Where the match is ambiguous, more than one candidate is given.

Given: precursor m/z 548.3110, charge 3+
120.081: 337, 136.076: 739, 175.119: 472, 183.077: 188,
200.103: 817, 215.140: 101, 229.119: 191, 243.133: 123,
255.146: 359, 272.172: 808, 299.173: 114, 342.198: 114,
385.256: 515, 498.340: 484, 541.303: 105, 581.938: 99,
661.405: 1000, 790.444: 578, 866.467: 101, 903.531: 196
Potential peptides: {"AQVELAQLEYLLPR": "99%"}
Mods: none; Chemical formula: C75H123N19O22; Share of listed intensity explained: 91%; Cleavages seen: 10 of 13; Stretches of unproven order: A1-Q2, E4-L5, A6-Q7
Interpreted peaks:
mz,ion
175.119,y1
272.172,y2
385.256,y3
498.340,y4
661.405,y5
790.444,y6
903.531,y7
200.103,b2
299.173,b3
541.303,b5
255.146,y2-NH3
183.077,b2-NH3
215.140,int EL-CO
229.119,int VE
243.133,int EL
136.076,Imm-Y

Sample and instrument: Biological source: Microbacterium sp. The sample: strain: HG3. The digest was prepared with trypsin. The instrument used was Q Exactive HF.